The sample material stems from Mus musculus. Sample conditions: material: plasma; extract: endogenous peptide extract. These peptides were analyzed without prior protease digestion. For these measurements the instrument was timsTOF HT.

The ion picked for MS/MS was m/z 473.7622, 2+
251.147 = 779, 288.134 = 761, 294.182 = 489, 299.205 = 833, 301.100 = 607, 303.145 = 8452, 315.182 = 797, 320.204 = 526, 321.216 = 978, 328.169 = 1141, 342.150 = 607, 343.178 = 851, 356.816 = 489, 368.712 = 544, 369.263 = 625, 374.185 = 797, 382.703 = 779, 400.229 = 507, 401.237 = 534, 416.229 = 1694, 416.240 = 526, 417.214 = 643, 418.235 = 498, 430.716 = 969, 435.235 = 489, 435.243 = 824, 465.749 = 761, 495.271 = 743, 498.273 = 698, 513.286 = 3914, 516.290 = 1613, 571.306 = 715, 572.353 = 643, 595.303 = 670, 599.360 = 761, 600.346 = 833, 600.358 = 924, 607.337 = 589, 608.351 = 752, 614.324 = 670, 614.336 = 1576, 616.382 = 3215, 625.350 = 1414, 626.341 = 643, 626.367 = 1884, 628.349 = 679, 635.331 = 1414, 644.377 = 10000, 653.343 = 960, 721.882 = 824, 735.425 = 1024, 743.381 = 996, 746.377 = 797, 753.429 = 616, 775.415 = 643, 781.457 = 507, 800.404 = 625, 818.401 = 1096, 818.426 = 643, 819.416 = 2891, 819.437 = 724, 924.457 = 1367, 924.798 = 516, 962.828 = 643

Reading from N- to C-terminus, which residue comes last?
Phenylalanine (F).

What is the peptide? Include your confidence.
KGFTPLHF
Estimated probability: 99%

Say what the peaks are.
y2+ at 303.145, b3-H2O+ at 315.182, b7-NH3++ at 382.703, y3+ at 416.229, b4-NH3+ at 417.214, y4-H2O+ at 495.271, y4+ at 513.286, y5+ at 614.324, a6+ at 616.382, b6-H2O+ at 626.367, b6+ at 644.377, y6-H2O+ at 743.381, y7-H2O+ at 800.404, y7+ at 818.426

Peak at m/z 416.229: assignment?
The signal at m/z 416.229 is annotated y3+: the last 3 residues (LHF), charge 1+.

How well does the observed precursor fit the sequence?
Compared with the calculated m/z (473.7609), the error amounts to +2.8 ppm.

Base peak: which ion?
At m/z 644.377 the ion is b6+, which denotes the first 6 residues (KGFTPL), charge 1+.